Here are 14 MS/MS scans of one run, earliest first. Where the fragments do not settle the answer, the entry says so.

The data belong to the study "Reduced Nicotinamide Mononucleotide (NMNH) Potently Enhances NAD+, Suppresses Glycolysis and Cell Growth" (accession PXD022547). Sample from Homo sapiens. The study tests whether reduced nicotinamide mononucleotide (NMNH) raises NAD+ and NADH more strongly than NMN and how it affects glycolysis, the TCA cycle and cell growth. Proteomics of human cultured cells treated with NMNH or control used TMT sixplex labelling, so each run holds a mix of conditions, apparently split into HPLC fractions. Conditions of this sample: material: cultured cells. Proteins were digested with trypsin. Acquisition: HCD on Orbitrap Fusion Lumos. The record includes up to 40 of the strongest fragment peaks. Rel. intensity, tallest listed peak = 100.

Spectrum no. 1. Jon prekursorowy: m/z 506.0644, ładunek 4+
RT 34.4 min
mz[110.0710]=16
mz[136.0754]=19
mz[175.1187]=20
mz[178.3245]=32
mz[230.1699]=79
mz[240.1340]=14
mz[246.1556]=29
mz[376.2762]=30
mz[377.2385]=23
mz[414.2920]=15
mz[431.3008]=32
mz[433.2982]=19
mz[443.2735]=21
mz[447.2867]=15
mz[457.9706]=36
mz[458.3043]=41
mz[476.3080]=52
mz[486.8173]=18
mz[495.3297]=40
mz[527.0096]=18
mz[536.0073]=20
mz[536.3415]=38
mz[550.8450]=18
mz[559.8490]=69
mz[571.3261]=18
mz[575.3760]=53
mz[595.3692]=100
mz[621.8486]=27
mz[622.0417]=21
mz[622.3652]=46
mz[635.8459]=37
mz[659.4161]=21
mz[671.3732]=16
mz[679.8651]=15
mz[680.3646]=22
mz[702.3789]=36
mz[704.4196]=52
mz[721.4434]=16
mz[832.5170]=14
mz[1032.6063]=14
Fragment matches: 376.2762 = y1, 431.3008 = y3^2+, 495.3297 = y4^2+, 559.8490 = y5^2+, 595.3692 = y6^2+, 832.5170 = b5, 486.8173 = y4-17^2+, 550.8450 = y5-18^2+, 443.2735 = b6-18^2+, 230.1699 = cleaved tag
Best candidate: FVVEK[TMT6plex]AEQQK[TMT6plex]K[TMT6plex] [high, 99%]
Taxon: Homo sapiens
Order not shown by the fragments: F1-K5, Q9-K10

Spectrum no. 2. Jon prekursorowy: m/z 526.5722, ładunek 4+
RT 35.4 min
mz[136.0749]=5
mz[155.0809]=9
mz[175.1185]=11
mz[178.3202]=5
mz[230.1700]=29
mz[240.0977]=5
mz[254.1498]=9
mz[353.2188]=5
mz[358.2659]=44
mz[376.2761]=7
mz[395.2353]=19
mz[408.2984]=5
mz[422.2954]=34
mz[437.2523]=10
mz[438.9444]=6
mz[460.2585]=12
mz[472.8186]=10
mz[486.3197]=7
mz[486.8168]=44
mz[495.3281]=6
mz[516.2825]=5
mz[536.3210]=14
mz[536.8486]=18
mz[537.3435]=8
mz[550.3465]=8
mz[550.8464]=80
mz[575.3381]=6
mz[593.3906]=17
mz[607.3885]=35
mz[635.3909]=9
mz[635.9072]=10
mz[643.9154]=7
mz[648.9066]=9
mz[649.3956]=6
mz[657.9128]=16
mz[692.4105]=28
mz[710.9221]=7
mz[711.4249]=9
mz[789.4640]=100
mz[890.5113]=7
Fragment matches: 175.1185 = y1, 437.2523 = y3, 536.3210 = y4, 635.3909 = y5, 692.4105 = y6, 789.4640 = y7, 395.2353 = y7^2+, 890.5113 = y8, 358.2659 = b2^2+, 422.2954 = b3^2+, 486.8168 = b4^2+, 550.8464 = b5^2+, 607.3885 = b6^2+, 657.9128 = b7^2+, 438.9444 = b7^3+, 648.9066 = b7-18^2+, 649.3956 = b7-17^2+, 155.0809 = int. PG, 254.1498 = int. PGV, 353.2188 = int. PGVV, 516.2825 = int. PGVVY, 136.0749 = imm. Y, 230.1700 = cleaved tag
Best candidate: K[TMT6plex]K[TMT6plex]QEQLTPGVVYVR [low, 55%]; or [TMT6plex]-KK[TMT6plex]QEQLTPGVVYVR [low, 45%]
Localization is not certain.
Taxon: Homo sapiens

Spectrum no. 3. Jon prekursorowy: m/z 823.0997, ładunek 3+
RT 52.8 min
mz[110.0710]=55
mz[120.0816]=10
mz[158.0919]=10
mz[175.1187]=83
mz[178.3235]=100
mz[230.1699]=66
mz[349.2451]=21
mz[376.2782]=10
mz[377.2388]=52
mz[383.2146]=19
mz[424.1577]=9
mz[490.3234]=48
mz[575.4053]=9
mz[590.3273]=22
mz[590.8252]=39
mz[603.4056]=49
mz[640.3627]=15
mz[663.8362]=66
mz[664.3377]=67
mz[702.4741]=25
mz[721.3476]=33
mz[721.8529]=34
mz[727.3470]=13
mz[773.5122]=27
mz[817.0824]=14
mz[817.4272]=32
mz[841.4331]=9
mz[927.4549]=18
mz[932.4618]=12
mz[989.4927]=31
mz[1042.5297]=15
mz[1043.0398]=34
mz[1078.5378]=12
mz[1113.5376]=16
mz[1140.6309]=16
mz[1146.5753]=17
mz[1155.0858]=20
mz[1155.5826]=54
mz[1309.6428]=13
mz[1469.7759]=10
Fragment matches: 175.1187 = y1, 383.2146 = y3, 727.3470 = y6, 927.4549 = y8, 1113.5376 = y9, 663.8362 = y11^2+, 721.3476 = y12^2+, 377.2388 = b1, 490.3234 = b2, 603.4056 = b3, 702.4741 = b4, 773.5122 = b5, 1140.6309 = b8, 1042.5297 = b16^2+, 1146.5753 = b18^2+, 158.0919 = y1-17, 1309.6428 = y11-17, 590.3273 = b9-18^2+, 349.2451 = a1, 575.4053 = a3, 817.0824 = precursor-17^3+, 110.0710 = imm. H, 120.0816 = imm. F, 230.1699 = cleaved tag, 590.8252 = b9-18^2+ 13C, 664.3377 = y11^2+ 13C, 721.8529 = y12^2+ 13C, 1043.0398 = b16^2+ 13C
Best candidate: [TMT6plex]-FLIVAHDDGRWSLQSEAHR isolated at M+1 [high, 99%]
Taxon: Homo sapiens
Order not shown by the fragments: H6-D7, G9-R10, S12-L13, Q14-E16, A17-H18

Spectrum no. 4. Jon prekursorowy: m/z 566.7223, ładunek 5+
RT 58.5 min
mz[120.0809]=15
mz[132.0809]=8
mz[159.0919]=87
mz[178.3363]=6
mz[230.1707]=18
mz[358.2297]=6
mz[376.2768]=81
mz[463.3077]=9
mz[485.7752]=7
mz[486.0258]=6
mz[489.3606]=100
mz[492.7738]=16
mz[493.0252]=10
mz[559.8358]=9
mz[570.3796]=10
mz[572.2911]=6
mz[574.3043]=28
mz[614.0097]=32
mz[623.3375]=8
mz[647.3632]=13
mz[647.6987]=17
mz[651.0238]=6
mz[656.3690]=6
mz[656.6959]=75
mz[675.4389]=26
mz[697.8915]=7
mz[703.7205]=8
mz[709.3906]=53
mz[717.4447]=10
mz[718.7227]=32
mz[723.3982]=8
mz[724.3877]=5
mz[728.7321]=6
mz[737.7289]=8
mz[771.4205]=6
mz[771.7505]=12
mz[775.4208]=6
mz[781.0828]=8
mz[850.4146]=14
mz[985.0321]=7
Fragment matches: 376.2768 = y1, 489.3606 = y2, 675.4389 = y3, 358.2297 = b1, 574.3043 = b3, 850.4146 = b5, 572.2911 = b7^2+, 614.0097 = b11^3+, 656.6959 = b12^3+, 718.7227 = b13^3+, 120.0809 = imm. F, 159.0919 = imm. W, 230.1707 = cleaved tag
Best candidate: [TMT6plex]-QTDFEHRIPK[TMT6plex]EQWWLK[TMT6plex] isolated at M+1 [high, 99%]
Order not shown by the fragments: T2-D3, F4-E5, H6-R7, I8-E11

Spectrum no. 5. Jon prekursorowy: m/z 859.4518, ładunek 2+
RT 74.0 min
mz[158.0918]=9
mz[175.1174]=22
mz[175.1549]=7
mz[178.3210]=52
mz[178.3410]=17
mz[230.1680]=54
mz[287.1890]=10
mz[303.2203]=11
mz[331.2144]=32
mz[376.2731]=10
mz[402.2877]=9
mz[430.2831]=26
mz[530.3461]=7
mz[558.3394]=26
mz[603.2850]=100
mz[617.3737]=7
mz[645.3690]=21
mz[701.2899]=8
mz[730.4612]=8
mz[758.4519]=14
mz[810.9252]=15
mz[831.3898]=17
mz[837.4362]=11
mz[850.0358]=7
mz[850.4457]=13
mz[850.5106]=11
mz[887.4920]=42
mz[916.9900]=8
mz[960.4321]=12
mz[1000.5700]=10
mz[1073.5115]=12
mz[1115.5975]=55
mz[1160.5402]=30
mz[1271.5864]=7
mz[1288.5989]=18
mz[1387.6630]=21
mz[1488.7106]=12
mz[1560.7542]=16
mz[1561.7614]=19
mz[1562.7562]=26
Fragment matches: 175.1174 = y1, 603.2850 = y5, 831.3898 = y7, 960.4321 = y8, 1073.5115 = y9, 1160.5402 = y10, 1288.5989 = y11, 1387.6630 = y12, 331.2144 = b1, 430.2831 = b2, 558.3394 = b3, 645.3690 = b4, 758.4519 = b5, 887.4920 = b6, 1000.5700 = b7, 1115.5975 = b8, 158.0918 = y1-17, 701.2899 = y6-17, 1271.5864 = y11-17, 303.2203 = a1, 402.2877 = a2, 530.3461 = a3, 617.3737 = a4, 730.4612 = a5, 850.4457 = precursor-18^2+, 230.1680 = cleaved tag
Best candidate: [TMT6plex]-TVQSLEIDLD[Dehydrated]SMR [medium, 65%]; or [TMT6plex]-TVQSLEIDLDS[Dehydrated]MR [very low, 25%]
Localization is not certain.
Taxon: Homo sapiens

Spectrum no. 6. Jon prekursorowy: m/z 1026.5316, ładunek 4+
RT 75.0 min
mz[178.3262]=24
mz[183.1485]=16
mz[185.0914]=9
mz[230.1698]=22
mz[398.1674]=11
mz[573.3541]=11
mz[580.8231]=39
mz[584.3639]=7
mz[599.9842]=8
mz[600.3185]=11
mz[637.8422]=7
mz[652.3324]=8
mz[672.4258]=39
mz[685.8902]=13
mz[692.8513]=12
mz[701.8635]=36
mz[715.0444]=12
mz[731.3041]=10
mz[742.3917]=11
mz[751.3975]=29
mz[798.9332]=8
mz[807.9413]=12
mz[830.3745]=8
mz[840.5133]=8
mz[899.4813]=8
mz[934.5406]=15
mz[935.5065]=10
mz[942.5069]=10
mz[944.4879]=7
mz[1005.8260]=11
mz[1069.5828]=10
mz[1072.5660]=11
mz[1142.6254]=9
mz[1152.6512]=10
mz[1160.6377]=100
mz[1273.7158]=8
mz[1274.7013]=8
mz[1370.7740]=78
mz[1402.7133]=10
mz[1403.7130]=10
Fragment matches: 934.5406 = y6, 1160.6377 = y8, 580.8231 = y8^2+, 1273.7158 = y9, 1370.7740 = y10, 685.8902 = y10^2+, 672.4258 = b5, 840.5133 = b7, 1069.5828 = b10, 1402.7133 = b13, 701.8635 = b13^2+, 751.3975 = b14^2+, 807.9413 = b15^2+, 1142.6254 = y8-18, 600.3185 = b11-17^2+, 692.8513 = b13-18^2+, 742.3917 = b14-18^2+, 798.9332 = b15-18^2+, 398.1674 = int. PAGGD, 573.3541 = int. GGTK[TMT6plex], 584.3639 = int. PEK[TMT6plex], 942.5069 = int. PEK[TMT6plex]TQE, 230.1698 = cleaved tag, 1403.7130 = b13 13C
Best candidate: VGGTK[TMT6plex]PAGGDFGEVLNSAANASATTTEPLPEK[TMT6plex]TQESL [fairly high, 90%]
Taxon: Homo sapiens
Order not shown by the fragments: V1-K5, P6-A7, G8-D10, F11-E13, N16-E27, P30-E31, K32-L37

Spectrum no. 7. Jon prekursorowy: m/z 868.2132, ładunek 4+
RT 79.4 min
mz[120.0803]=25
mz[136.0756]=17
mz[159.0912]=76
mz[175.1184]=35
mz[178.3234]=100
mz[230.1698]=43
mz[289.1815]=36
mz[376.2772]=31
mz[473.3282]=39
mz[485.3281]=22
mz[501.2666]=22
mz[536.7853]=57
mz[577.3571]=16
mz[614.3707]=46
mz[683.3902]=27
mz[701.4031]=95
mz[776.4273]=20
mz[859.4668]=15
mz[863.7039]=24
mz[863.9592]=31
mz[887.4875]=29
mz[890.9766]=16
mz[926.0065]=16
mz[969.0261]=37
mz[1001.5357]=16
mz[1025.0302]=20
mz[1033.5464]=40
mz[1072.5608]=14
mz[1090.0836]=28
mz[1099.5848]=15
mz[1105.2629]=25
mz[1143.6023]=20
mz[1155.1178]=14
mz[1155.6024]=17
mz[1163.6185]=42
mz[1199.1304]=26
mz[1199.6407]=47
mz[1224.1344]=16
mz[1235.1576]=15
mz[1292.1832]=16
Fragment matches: 175.1184 = y1, 577.3571 = y4, 289.1815 = y4^2+, 969.0261 = y15^2+, 1033.5464 = y16^2+, 1090.0836 = y17^2+, 1163.6185 = y18^2+, 1199.1304 = y19^2+, 485.3281 = b3, 614.3707 = b4, 701.4031 = b5, 887.4875 = b6, 1001.5357 = b7, 1072.5608 = b8, 1143.6023 = b9, 1025.0302 = y16-17^2+, 1155.1178 = y18-17^2+, 683.3902 = b5-18, 863.7039 = precursor-17^4+, 120.0803 = imm. F, 159.0912 = imm. W, 230.1698 = cleaved tag, 863.9592 = precursor-17^4+ 13C, 1199.6407 = y19^2+ 13C
Best candidate: [TMT6plex]-ALAESWNAAFLESSAK[TMT6plex]ENQTAVDVFRR isolated at M+1 [fairly high, 90%]
Taxon: Homo sapiens
Order not shown by the fragments: A1-A3, S13-D23, V24-R26

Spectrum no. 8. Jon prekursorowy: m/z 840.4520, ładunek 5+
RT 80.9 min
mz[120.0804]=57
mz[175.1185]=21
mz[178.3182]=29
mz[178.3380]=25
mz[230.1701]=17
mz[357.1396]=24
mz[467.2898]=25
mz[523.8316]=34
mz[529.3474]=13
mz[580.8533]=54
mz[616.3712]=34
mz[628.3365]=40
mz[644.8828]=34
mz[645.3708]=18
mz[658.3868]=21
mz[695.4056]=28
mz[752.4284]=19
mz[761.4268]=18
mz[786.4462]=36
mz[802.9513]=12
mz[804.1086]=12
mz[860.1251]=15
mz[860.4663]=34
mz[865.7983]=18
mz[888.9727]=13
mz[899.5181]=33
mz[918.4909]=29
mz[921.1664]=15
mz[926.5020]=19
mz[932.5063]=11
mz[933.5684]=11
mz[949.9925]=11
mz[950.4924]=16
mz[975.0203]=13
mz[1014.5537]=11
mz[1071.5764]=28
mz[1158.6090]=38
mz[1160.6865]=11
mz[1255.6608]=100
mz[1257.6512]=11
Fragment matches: 175.1185 = y1, 529.3474 = y4, 658.3868 = y5, 786.4462 = y6, 1014.5537 = y8, 1071.5764 = y9, 1158.6090 = y10, 1255.6608 = y11, 628.3365 = y11^2+, 933.5684 = b6, 467.2898 = b6^2+, 523.8316 = b7^2+, 1160.6865 = b8, 580.8533 = b8^2+, 616.3712 = b9^2+, 644.8828 = b10^2+, 695.4056 = b11^2+, 752.4284 = b12^2+, 802.9513 = b13^2+, 860.4663 = b14^2+, 888.9727 = b15^2+, 804.1086 = b18^3+, 865.7983 = b20^3+, 932.5063 = b22^3+, 949.9925 = y17-18^2+, 357.1396 = int. PSGD, 120.0804 = imm. F, 230.1701 = cleaved tag, 950.4924 = y17-18^2+ 13C
Best candidate: [TMT6plex]-RVYATILNAGTNTDGFK[TMT6plex]EQGVTFPSGDIQEQLIR isolated at M+1 [high, 99%]
Taxon: Homo sapiens
Order not shown by the fragments: R1-I6, F16-E18, Q19-G20, V21-T22, D27-I28, Q31-I33

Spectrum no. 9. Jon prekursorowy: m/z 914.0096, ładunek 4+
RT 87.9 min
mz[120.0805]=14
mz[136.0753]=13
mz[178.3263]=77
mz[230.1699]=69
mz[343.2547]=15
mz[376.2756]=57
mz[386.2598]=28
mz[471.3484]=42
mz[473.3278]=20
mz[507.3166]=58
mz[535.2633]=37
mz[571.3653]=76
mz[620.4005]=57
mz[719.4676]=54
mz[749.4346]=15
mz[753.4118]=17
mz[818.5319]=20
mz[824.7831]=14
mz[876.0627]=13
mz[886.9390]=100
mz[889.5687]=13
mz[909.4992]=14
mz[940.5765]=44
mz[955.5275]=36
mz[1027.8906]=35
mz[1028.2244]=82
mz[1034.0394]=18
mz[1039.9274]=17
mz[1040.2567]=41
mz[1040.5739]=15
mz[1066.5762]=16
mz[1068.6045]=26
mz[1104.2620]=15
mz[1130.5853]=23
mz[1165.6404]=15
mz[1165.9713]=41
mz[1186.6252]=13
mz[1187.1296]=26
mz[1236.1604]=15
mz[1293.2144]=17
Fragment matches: 535.2633 = y4, 886.9390 = y15^2+, 1186.6252 = y18^2+, 1236.1604 = y19^2+, 1027.8906 = y25^3+, 343.2547 = b1, 571.3653 = b3, 955.5275 = b7, 1068.6045 = b8, 876.0627 = b12^2+, 940.5765 = b13^2+, 1039.9274 = b24^3+, 909.4992 = precursor-17^4+, 136.0753 = imm. Y, 230.1699 = cleaved tag, 1028.2244 = y25^3+ 13C, 1040.2567 = b24^3+ 13C, 1187.1296 = y18^2+ 13C
Best candidate: [TMT6plex]-LLDPSAEIIVLK[TMT6plex]EPPTIRPNSPYDLC[Carbamidomethyl]SR isolated at M+1 [fairly high, 90%]
Taxon: Homo sapiens
Order not shown by the fragments: L2-D3, P4-E7, L11-K12, P14-D24, L25-R28

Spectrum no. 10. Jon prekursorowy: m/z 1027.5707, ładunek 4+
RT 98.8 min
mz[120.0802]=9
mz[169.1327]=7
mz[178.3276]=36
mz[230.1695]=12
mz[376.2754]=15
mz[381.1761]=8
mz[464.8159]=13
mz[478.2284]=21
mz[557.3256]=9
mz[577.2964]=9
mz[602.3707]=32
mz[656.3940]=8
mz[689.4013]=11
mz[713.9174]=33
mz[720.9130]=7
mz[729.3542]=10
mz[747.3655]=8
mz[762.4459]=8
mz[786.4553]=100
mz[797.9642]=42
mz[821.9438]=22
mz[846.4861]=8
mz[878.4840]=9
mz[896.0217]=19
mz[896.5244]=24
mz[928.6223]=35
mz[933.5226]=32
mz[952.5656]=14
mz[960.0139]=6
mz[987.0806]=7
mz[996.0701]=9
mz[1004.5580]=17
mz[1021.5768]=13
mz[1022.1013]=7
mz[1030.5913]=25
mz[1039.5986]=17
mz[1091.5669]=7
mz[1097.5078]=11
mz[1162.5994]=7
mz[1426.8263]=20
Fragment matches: 376.2754 = y1, 602.3707 = y3, 689.4013 = y4, 786.4553 = y5, 933.5226 = y6, 1004.5580 = y7, 928.6223 = b4, 464.8159 = b4^2+, 1426.8263 = b9, 713.9174 = b9^2+, 762.4459 = b10^2+, 797.9642 = b11^2+, 846.4861 = b12^2+, 896.0217 = b13^2+, 952.5656 = b14^2+, 1039.5986 = b16^2+, 987.0806 = b15-18^2+, 1030.5913 = b16-18^2+, 381.1761 = int. PPAD, 478.2284 = int. PPPAD, 577.2964 = int. PPPADV, 120.0802 = imm. F, 230.1695 = cleaved tag, 896.5244 = b13^2+ 13C
Best candidate: [TMT6plex]-K[TMT6plex]ILDPNTGEPAPVLSSPPPADVSTFLAFPSPEK[TMT6plex] isolated at M+1 [fairly high, 90%]
Taxon: Homo sapiens
Order not shown by the fragments: K1-D4, P5-E9, P17-L26, P31-E32

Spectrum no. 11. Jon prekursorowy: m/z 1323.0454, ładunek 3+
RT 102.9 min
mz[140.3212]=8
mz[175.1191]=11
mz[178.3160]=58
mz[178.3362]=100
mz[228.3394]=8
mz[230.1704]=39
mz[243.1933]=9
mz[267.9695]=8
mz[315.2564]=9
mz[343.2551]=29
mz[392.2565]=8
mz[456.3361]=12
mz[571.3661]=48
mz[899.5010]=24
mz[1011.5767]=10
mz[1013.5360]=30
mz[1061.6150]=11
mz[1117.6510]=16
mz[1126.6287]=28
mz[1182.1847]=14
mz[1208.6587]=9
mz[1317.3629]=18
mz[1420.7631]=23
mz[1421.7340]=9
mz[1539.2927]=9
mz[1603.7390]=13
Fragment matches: 175.1191 = y1, 1208.6587 = y19^2+, 1420.7631 = y23^2+, 343.2551 = b1, 456.3361 = b2, 571.3661 = b3, 899.5010 = b6, 1013.5360 = b7, 1126.6287 = b8, 1011.5767 = b14^2+, 1117.6510 = b16^2+, 1182.1847 = b17^2+, 315.2564 = a1, 230.1704 = cleaved tag
Best candidate: [TMT6plex]-ILDVNDNIPVVENK[TMT6plex]VLEGMVEENQVNVEVTR isolated at M+1 [fairly high, 90%]
Taxon: Homo sapiens
Order not shown by the fragments: V4-D6, P9-E12, N13-K14, V15-L16, G18-T30

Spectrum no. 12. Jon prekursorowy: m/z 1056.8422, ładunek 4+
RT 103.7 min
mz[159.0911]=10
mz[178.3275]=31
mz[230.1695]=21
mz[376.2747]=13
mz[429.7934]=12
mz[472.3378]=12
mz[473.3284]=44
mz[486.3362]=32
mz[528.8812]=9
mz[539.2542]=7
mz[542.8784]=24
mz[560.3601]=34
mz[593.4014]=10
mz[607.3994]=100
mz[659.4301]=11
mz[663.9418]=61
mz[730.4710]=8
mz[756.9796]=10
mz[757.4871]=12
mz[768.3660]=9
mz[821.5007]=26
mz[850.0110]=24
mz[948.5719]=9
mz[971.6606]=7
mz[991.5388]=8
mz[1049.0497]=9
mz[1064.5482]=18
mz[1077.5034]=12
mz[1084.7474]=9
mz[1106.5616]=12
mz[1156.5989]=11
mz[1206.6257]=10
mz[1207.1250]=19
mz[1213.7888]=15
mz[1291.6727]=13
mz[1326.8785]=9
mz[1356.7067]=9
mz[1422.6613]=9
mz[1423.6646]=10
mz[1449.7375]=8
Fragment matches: 376.2747 = y1, 473.3284 = y2, 560.3601 = y3, 659.4301 = y4, 730.4710 = y5, 991.5388 = y14^2+, 1049.0497 = y15^2+, 1106.5616 = y16^2+, 1206.6257 = y18^2+, 1291.6727 = y20^2+, 429.7934 = b4^2+, 971.6606 = b5, 486.3362 = b5^2+, 1084.7474 = b6, 542.8784 = b6^2+, 1213.7888 = b7, 607.3994 = b7^2+, 1326.8785 = b8, 663.9418 = b8^2+, 756.9796 = b9^2+, 821.5007 = b10^2+, 850.0110 = b11^2+, 948.5719 = b13-17^2+, 159.0911 = imm. W, 230.1695 = cleaved tag, 757.4871 = b9^2+ 13C, 1207.1250 = y18^2+ 13C
Best candidate: [TMT6plex]-K[TMT6plex]GLTLIELWEGLTVDDVQK[TMT6plex]STGC[Carbamidomethyl]DFAVSPK[TMT6plex] isolated at M+1 [high, 99%]
Taxon: Homo sapiens
Order not shown by the fragments: K1-T4, T13-V14, V17-F25

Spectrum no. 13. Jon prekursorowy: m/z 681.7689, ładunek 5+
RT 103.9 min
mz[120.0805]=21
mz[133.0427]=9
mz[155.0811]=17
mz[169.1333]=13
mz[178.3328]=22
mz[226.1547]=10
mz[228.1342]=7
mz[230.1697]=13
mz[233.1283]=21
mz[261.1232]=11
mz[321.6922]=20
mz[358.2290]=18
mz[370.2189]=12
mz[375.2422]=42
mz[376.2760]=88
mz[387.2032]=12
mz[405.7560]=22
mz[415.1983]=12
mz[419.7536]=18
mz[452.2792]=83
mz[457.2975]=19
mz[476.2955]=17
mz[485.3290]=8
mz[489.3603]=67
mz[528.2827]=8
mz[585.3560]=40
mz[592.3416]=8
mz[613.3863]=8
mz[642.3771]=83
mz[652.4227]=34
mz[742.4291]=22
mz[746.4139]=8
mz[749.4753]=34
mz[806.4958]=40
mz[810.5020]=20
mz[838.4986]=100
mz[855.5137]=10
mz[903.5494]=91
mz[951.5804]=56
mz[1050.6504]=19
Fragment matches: 376.2760 = y1, 489.3603 = y2, 652.4227 = y3, 749.4753 = y4, 375.2422 = y4^2+, 806.4958 = y5, 903.5494 = y6, 452.2792 = y6^2+, 358.2290 = b1, 457.2975 = b2, 585.3560 = b3, 642.3771 = b4, 838.4986 = b6, 951.5804 = b7, 1050.6504 = b8, 810.5020 = a6, 155.0811 = int. GP, 228.1342 = int. VQ, 233.1283 = int. PY-28, 261.1232 = int. PY, 415.1983 = int. PGPY, 528.2827 = int. PGPYI, 120.0805 = imm. F, 133.0427 = imm. C(cam), 230.1697 = cleaved tag
Best candidate: [TMT6plex]-QVQGPVLVEDTC[Carbamidomethyl]LC[Carbamidomethyl]FNALGGLPGPYIK[TMT6plex] isolated at M+1 [high, 98%]
Taxon: Homo sapiens
Order not shown by the fragments: P5-V6, E9-L21

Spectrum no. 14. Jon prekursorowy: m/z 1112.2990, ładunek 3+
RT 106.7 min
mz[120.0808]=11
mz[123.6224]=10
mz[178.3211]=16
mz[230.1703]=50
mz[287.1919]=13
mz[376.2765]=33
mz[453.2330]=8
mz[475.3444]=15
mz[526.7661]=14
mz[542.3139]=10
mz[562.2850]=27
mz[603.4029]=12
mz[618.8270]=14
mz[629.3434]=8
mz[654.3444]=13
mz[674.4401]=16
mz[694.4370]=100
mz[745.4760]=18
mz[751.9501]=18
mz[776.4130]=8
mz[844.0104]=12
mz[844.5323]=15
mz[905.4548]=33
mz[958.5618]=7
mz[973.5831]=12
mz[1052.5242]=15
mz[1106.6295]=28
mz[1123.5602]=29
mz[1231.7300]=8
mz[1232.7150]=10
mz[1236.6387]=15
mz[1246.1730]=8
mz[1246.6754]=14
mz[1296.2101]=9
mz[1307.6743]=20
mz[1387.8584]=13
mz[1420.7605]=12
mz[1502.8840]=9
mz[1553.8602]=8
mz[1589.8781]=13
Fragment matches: 376.2765 = y1, 475.3444 = y2, 603.4029 = y3, 674.4401 = y4, 745.4760 = y5, 973.5831 = y7, 1387.8584 = y9, 694.4370 = y9^2+, 1502.8840 = y10, 751.9501 = y10^2+, 844.0104 = y12^2+, 287.1919 = b1, 542.3139 = b4, 629.3434 = b5, 776.4130 = b6, 905.4548 = b7, 1052.5242 = b8, 1123.5602 = b9, 1236.6387 = b10, 1307.6743 = b11, 1420.7605 = b12, 1246.1730 = b20^2+, 1106.6295 = precursor-17^3+, 120.0808 = imm. F, 230.1703 = cleaved tag, 1246.6754 = b20^2+ 13C
Best candidate: [TMT6plex]-GPGTSFEFALAIVEALN[Deamidated]GK[TMT6plex]EVAAQVK[TMT6plex] [high, 99%]
Taxon: Homo sapiens
Order not shown by the fragments: P2-T4, V13-E14, A15-L16, G18-K19